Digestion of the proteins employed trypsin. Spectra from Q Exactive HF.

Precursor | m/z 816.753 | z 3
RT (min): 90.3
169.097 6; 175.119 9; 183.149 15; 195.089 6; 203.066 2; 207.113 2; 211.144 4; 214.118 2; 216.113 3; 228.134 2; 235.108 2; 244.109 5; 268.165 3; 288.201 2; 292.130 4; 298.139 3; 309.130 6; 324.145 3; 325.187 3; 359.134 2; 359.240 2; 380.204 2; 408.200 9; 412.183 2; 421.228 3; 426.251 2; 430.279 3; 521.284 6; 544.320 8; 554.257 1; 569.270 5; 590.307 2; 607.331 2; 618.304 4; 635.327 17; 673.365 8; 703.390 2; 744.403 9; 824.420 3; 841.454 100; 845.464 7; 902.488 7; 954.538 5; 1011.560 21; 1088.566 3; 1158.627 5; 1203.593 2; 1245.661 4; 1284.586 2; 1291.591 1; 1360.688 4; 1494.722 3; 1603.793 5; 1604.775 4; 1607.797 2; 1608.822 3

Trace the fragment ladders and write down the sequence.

From precursor m/z 816.753 and charge 3+, the neutral mass comes to 2447.237 Da.

y ladder as read from the C-terminus, with water plus a proton (19.018) as the base:
y1 175.119: +156.101 = R
y2 288.201: +113.082 = L/I
y3 359.240: +71.039 = A
y4 430.279: +71.039 = A
y5 544.320: +114.041 = N
y6 673.365: +129.045 = E
y7 744.403: +71.038 = A
y8 841.454: +97.051 = P
y9 954.538: +113.084 = L/I
y10 1011.560: +57.022 = G
y11 1158.627: +147.067 = F
y12 1245.661: +87.034 = S
y13 1360.688: +115.027 = D
y15 1603.793: +243.105 = a gap that may be D + K, or D + Q, or E + N, or G + W (this step gives no order)
Going from the last y ion to the whole peptide (MH+): 844.45 = an open gap

Series: b; read from: N-terminus; start: a proton (1.007):
b2 195.089: +194.082 = a gap that may be G + H (this step gives no order)
b3 309.130: +114.041 = N
b4 408.200: +99.070 = V
b5 521.284: +113.084 = L/I
b6 635.327: +114.043 = N
b8 845.464: +210.137 = a gap that may be L/I + P (this step gives no order)
b9 902.488: +57.024 = G
b10 1088.566: +186.078 = W
b11 1203.593: +115.027 = D
b? 1494.722: +291.129 = a gap that may be Q + Y (this step gives no order)
b? 1607.797: +113.075 = L/I

Reading, N- to C-terminus: {194.082}NVLN{210.137}GWDSFGLPAENAALR (unresolved stretches are given as masses). Mass does not tell L from I, so L stands for either.

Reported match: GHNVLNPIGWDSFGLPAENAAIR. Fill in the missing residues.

194.082 = GH (calculated 194.080)
210.137 = PI (calculated 210.137)
Whole peptide: calculated 2447.235 Da, measured 2447.237.

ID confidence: 99%
Peak identities: 841.454 y8, 1011.560 y10, 635.327 b6, 183.149 int(PI-CO), 744.403 y7, 408.200 b4, 175.119 y1, 673.365 y6, 544.320 y5, 845.464 b8, 902.488 b9, 521.284 b5, 195.089 b2, 169.097 int(PA), 309.130 b3, 954.538 y9, 1158.627 y11, 1603.793 y15, 244.109 int(GW), 569.270 int(PIGWD), 211.144 int(PI), 1245.661 y12, 618.304 b6-NH3, 1360.688 y13, 292.130 int(SFG), 1494.722 b14, 268.165 int(PIG), 421.228 y8++, 430.279 y4, 298.139 int(PAE), 1088.566 b10, 325.187 int(LNP), 216.113 int(GW-CO), 824.420 y8-NH3, 359.240 y3, 203.066 int(DS), 380.204 a4, 1607.797 b15, 359.134 int(GWD), 288.201 y2, 228.134 int(LN), 412.183 int(PAEN), 207.113 int(SF-CO), 235.108 int(SF), 214.118 int(NV), 1203.593 b11, 607.331 a6, 554.257 int(PAENAA)